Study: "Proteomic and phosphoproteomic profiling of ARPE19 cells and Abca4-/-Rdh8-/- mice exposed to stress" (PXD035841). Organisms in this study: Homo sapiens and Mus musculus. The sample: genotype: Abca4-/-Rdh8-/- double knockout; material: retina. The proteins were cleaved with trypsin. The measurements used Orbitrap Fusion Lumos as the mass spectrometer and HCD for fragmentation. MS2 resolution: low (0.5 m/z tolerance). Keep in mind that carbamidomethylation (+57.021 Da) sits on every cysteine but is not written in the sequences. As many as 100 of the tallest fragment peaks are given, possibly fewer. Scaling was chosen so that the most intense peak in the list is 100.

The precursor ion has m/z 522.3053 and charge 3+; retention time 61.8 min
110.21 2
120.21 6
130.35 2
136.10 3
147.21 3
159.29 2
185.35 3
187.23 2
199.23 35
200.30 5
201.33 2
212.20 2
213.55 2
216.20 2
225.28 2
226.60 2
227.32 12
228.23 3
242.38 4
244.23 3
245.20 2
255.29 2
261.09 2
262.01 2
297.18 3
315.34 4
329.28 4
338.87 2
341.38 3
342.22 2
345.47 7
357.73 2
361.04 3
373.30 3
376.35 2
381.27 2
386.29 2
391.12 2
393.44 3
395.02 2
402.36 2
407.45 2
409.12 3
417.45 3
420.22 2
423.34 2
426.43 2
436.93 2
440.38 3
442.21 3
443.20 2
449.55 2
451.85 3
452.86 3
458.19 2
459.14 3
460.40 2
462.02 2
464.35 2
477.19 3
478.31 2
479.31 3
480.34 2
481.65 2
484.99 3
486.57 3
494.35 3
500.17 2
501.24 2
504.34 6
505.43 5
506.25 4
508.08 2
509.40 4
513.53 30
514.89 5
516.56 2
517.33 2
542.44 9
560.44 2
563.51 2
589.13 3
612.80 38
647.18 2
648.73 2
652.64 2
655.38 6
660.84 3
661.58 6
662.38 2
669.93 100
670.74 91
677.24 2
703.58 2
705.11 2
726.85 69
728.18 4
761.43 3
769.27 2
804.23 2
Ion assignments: 612.80 = y11++, 669.93 = y12++, 726.85 = y13++, 227.32 = b2+, 199.23 = a2+, 120.21 = immonium F
Matches: {"ILN(deam)GRPPLGFLNPR": "likely"}